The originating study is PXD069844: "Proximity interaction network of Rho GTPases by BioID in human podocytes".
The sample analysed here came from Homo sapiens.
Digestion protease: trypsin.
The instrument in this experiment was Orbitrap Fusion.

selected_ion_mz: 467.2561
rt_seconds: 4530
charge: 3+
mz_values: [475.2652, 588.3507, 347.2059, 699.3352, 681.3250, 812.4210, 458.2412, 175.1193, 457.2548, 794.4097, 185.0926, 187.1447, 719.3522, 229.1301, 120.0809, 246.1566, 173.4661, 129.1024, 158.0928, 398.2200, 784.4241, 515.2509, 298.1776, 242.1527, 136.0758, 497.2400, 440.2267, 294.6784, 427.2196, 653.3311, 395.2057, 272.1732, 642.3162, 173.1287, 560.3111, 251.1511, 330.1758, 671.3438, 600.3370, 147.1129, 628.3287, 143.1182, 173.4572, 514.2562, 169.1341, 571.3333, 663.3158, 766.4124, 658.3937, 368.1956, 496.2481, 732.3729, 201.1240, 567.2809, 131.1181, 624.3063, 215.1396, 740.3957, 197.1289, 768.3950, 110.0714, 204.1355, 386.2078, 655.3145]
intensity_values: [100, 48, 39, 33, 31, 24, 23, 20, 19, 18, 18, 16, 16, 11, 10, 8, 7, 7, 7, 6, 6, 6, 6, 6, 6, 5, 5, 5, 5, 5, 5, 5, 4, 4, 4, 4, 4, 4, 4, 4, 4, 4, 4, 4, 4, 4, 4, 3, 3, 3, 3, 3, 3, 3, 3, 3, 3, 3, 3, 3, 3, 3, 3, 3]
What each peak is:
y1 175.1193
y4 475.2652
y5 588.3507
y5^2 294.6784
b6 699.3352
b7 812.4210
y1-NH3 158.0928
y4-H2O 457.2548
y4-NH3 458.2412
y4-H2O^2 229.1301
b5-H2O 567.2809
b6-H2O 681.3250
b7-H2O 794.4097
a6 671.3438
a7 784.4241
int. PS 185.0926
Assignment: DVK[Carboxymethyl]PSNILVNSR
Estimated confidence: doubtful
Observed mass: 1398.746 Da